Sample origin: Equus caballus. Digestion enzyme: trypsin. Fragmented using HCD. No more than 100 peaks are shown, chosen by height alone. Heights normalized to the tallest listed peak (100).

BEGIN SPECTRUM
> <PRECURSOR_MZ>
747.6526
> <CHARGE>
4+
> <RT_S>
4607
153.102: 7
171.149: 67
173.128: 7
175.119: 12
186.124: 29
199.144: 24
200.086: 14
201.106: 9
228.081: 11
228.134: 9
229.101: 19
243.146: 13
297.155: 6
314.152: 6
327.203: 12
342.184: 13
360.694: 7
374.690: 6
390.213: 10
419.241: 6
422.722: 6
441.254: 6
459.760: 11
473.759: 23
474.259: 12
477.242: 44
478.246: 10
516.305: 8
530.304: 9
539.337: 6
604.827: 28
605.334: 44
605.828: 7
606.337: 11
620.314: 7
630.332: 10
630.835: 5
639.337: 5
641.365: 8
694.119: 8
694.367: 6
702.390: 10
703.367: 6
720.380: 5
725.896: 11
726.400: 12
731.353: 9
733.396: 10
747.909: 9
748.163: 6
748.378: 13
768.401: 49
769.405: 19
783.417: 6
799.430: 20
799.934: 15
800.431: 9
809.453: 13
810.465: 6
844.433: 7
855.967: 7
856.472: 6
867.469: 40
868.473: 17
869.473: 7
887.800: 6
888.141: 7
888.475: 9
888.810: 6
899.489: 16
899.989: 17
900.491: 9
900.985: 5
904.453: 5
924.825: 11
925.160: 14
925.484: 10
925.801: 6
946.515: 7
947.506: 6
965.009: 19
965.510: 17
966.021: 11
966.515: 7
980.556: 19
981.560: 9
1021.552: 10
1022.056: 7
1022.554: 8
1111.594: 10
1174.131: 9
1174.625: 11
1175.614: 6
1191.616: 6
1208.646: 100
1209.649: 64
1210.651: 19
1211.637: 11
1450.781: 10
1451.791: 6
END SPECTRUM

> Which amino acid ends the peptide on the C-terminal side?
Arginine, i.e. R.

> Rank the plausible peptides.
VVQGKEPAHLMSLFGGKPMIVYKGGTSR 99%

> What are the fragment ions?
1208.646: y11; 171.149: a2; 1209.649: y11 isotope; 768.401: y7; 605.334: y6; 477.242: y5; 867.469: y8; 186.124: internal-GK; 604.827: y11++; 199.144: b2; 473.759: b9++; 799.430: y15++; 769.405: y7 isotope; 965.009: y18++; 229.101: internal-PM; 1210.651: y11 2nd isotope; 980.556: y9; 868.473: y8 isotope; 899.989: y17++ isotope; 965.510: y18++ isotope; 899.489: y17++; 799.934: y15++ isotope; 809.453: b8; 342.184: internal-PMI; 243.146: internal-GGK; 474.259: b9++ isotope; 327.203: b3; 726.400: y14++ isotope; 175.119: y1; 725.896: y14++; 1174.625: y22++ isotope; 606.337: y6 isotope; 478.246: y5 isotope; 1021.552: y19++; 1111.594: y10; 390.213: internal-FGGK; 630.332: b12-H2O++; 1450.781: y14; 228.134: internal-VQ; 800.431: y15++ 2nd isotope; 900.491: y17++ 2nd isotope; 981.560: y9 isotope; 1174.131: y22++; 888.475: y25+++ 2nd isotope; 530.304: b10++; 201.106: internal-PM-CO; 641.365: b6; 1022.554: y19++ 2nd isotope; 855.967: y16++; 888.141: y25+++ isotope; 1022.056: y19++ isotope; 869.473: y8 2nd isotope; 946.515: b9; 1191.616: y11-NH3; 419.241: internal-PAHL; 888.810: y25+++ 3rd isotope; 1451.791: y14 isotope; 441.254: internal-PMIV; 887.800: y25+++; 856.472: y16++ isotope; 630.835: b12-H2O++ isotope; 900.985: y17++ 3rd isotope; 639.337: b12++